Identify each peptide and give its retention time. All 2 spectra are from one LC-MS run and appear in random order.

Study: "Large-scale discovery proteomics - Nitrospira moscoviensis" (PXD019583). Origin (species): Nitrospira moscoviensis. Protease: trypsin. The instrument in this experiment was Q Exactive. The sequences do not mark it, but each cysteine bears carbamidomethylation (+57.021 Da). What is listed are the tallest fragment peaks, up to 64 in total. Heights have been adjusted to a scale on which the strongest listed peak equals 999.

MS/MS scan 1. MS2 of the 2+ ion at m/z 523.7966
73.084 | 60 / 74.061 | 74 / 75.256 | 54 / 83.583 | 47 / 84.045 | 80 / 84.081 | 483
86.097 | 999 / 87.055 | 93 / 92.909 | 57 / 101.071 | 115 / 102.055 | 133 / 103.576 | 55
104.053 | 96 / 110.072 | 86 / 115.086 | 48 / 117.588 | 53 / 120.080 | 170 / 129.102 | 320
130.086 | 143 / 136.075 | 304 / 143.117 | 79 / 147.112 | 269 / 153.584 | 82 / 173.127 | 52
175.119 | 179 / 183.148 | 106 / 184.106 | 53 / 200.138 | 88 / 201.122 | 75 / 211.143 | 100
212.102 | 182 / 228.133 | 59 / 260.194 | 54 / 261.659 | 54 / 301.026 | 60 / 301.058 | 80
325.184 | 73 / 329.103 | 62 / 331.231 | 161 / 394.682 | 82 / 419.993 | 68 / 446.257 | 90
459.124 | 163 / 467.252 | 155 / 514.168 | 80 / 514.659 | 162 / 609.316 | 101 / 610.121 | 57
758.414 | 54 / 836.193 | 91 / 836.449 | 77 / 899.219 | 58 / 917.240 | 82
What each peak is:
ion	m/z
immonium L/I	86.097
immonium K-NH3	84.081
y(1)-H2O	129.102
immonium Y	136.075
y(1)	147.112
y(3)	331.231
y(8) 2+	467.252
y(1)-NH3	130.086
a(2)	183.148
y(5)	609.316
b(2)	211.143
immonium N	87.055
y(4)	446.257
y(7)	836.449
b(3)	325.184
y(2)	260.194
Likeliest peptide: LPNIYN[+0.9840]ALK [firm]
RT (min): 56.5

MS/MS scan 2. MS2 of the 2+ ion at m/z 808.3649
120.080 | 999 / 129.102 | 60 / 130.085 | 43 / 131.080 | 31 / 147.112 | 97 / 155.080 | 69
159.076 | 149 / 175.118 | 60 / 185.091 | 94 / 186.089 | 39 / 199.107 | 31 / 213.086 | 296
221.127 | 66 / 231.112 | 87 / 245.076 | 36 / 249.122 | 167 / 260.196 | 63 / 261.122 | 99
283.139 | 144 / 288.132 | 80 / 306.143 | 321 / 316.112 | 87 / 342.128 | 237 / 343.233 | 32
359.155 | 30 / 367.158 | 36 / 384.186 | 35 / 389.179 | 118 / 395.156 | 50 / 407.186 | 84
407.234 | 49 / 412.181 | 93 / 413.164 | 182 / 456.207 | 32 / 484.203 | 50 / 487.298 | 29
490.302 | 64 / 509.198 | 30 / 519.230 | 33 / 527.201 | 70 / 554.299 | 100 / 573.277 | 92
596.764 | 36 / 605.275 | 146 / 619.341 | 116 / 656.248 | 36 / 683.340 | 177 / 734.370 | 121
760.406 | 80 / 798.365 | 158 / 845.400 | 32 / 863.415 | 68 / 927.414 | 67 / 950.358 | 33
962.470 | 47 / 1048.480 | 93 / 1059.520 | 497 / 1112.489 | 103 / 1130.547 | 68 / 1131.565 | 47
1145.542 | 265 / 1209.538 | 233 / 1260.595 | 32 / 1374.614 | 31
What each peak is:
ion	m/z
immonium F	120.080
b(3)	306.143
y(10)-CH4SO	1145.542
y(10)	1209.538
y(5)	683.340
internal FT	249.122
y(6)	798.365
b(2)	159.076
y(10) 2+	605.275
internal PGQ	283.139
y(6)-CH4SO	734.370
b(4)-H2O	389.179
y(5)-CH4SO	619.341
y(9)	1112.489
y(4)	554.299
y(1)	147.112
internal PGQE	412.181
y(10)-CH4SO 2+	573.277
internal FT-H2O	231.112
b(4)	407.186
b(3)-H2O	288.132
internal PG	155.080
y(7)-CH4SO	863.415
y(7)	927.414
internal FT-CO	221.127
y(4)-CH4SO	490.302
y(2)	260.196
y(1)-H2O	129.102
y(3)	407.234
y(1)-NH3	130.085
internal EN[+0.9840]	245.076
internal PGQEN[+0.9840]E	656.248
y(10)-NH3 2+	596.764
internal TPGQ	384.186
y(8)-H2O 2+	519.230
y(3)-CH4SO	343.233
internal TP	199.107
a(2)	131.080
Likeliest peptide: TGFTPGQEN[+0.9840]EFM[+15.9949]IK [firm]
RT (min): 59.2